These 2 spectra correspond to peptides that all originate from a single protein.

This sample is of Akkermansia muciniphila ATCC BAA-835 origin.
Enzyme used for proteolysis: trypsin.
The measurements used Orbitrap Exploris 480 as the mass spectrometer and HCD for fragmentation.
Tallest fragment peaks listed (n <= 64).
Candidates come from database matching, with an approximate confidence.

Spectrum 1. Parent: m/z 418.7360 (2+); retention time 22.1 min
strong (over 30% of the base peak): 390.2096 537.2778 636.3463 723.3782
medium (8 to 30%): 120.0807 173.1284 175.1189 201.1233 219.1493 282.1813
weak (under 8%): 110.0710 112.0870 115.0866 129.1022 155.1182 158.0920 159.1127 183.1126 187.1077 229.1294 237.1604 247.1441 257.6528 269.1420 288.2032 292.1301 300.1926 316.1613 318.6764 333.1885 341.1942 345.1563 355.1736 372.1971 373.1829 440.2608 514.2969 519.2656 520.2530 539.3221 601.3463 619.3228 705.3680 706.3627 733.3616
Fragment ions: y5 537.2778 | y7 723.3782 | y6 636.3463 | y4 390.2096 | b2 201.1233 | a2 173.1284 | b3-H2O 282.1813 | y1 175.1189 | int(VF-CO) 219.1493 | imm F 120.0807 | b2-H2O 183.1126 | int(SV-CO) 159.1127 | y7-H2O 705.3680 | y5-NH3 520.2530 | y4-NH3 373.1829 | int(SV) 187.1077 | y5(2+) 269.1420 | y3 333.1885 | y3-NH3 316.1613 | y1-NH3 158.0920 | int(VF) 247.1441 | y2-NH3 229.1294 | y6-NH3 619.3228 | y5-H2O 519.2656 | b3 300.1926 | imm R-NH3 112.0870 | y6(2+) 318.6764 | int(FGS) 292.1301 | y4-H2O 372.1971
First choice: ISVFGSAR (confidence 0.99)

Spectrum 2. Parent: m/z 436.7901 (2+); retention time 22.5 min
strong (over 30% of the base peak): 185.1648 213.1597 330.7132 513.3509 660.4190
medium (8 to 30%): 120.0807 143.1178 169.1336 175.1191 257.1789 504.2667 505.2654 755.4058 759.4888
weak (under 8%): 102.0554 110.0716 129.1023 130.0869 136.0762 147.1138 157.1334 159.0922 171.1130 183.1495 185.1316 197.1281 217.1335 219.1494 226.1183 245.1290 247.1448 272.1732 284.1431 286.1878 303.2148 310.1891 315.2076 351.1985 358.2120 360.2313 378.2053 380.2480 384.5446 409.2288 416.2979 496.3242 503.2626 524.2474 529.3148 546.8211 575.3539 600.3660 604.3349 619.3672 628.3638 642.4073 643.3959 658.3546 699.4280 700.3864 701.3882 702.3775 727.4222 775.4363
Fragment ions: y5 660.4190 | y4 513.3509 | a2 185.1648 | y5(2+) 330.7132 | b2 213.1597 | y4(2+) 257.1789 | imm F 120.0807 | y6 759.4888 | y1 175.1191 | y3 416.2979 | y5-NH3 643.3959 | int(VF-CO) 219.1494 | y4-NH3 496.3242 | y6(2+) 380.2480 | y2 303.2148 | int(FP-CO) 217.1335 | int(FP) 245.1290 | int(VF) 247.1448 | int(FPI) 358.2120 | y2-NH3 286.1878 | b3 360.2313
First choice: LVFPIKR (confidence 0.99)

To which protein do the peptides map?
AMP nucleosidase (Amuc_1504, B2UL52).

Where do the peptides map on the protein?
ISVFGSAR (76-83), LVFPIKR (319-325).

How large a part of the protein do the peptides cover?
Coverage: 15 of 352 residues, 4%.